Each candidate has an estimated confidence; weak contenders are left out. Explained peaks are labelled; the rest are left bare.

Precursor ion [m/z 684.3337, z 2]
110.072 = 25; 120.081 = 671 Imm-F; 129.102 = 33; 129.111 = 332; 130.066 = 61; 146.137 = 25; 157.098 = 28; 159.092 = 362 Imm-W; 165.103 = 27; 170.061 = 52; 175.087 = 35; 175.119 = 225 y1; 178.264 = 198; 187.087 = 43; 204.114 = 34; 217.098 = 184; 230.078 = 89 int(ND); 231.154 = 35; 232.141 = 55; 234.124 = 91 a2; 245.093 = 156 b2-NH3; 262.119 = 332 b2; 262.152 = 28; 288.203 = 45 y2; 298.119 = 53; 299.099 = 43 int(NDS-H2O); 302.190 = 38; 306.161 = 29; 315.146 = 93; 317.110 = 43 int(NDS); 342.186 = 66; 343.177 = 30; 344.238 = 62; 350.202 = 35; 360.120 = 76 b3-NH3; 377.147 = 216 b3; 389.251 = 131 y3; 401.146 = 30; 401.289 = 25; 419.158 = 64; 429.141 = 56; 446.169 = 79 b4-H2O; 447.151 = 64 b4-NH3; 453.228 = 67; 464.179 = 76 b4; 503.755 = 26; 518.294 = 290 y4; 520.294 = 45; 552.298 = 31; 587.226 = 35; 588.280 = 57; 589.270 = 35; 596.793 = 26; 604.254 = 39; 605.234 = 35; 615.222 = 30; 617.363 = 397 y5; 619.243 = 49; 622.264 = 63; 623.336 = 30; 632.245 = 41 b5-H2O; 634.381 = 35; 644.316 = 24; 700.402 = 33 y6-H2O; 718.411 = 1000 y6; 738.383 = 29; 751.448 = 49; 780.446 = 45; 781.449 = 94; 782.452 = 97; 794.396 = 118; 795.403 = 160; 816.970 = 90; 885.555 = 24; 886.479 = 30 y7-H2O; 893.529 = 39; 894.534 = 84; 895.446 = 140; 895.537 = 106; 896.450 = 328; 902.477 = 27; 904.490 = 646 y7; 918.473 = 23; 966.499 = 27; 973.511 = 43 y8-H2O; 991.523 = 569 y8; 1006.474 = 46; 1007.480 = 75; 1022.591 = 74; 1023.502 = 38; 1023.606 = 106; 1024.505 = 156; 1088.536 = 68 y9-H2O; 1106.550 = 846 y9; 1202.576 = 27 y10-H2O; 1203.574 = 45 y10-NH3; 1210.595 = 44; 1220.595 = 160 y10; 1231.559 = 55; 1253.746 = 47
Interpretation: FNDSWTVETLR - almost certain, 99%
Theoretical neutral mass: 1366.6517 Da; Precursor mass error: +0.8 ppm; Backbone bonds with an ion: 10 of 10; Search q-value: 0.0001; Protein: Succinyl-diaminopimelate desuccinylase (dapE, Q2KD47); Location: 265-275; Stretches of unproven order: none
Apparently also in the isolation window: GVWQTGNAVFMR (2+, m/z 683.34): 157.098 [b2], 306.161 [y2], 343.177 [b3], 453.228 [y3], 552.298 [y4], 623.336 [y5], 794.396 [y7], 895.446 [y8], 1023.502 [y9]

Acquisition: The sample analysed here came from Rhizobium etli CFN 42. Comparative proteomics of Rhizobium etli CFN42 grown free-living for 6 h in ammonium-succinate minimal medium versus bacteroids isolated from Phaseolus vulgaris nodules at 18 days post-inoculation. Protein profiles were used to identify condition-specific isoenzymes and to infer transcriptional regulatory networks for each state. Sample details: strain: CFN42; material: free-living cells; setting: free-living culture; time: 6 h growth; medium: minimal medium with ammonium chloride and succinate. The protease here was trypsin. The instrument in this experiment was LTQ; ions were fragmented by HCD.